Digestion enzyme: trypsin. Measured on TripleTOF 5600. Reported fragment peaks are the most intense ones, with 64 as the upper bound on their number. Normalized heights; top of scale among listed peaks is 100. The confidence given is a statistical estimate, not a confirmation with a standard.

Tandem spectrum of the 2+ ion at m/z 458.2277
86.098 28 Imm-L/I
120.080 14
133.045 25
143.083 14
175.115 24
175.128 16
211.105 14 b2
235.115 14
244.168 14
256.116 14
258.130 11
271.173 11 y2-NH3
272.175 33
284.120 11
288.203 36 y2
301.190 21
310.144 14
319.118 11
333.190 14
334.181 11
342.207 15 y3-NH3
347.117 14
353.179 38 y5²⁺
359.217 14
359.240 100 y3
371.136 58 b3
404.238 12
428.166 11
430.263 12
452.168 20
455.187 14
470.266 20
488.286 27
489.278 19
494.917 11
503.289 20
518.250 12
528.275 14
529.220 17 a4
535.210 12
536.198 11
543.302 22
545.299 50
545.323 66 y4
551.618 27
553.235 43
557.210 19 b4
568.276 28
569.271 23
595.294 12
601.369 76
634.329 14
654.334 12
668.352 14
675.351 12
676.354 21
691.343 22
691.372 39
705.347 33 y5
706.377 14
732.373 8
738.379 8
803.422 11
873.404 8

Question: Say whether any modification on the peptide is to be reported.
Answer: Yes, this peptide has cyclisation to pyroglutamate on the N-terminus and carbamidomethylation on C3.

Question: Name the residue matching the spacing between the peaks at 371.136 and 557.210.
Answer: The distance between the peaks is 186.074, which fits the residue mass of tryptophan (W), 186.079.

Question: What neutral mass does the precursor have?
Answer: Subtract 1.00728 from the m/z and multiply the result by 2: 914.441 Da.

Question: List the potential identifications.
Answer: [-17.0265]-QVC[+57.0215]WALR - 98%

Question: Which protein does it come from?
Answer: Transportin-3 (TNPO3, Q9Y5L0), residues 910 to 916.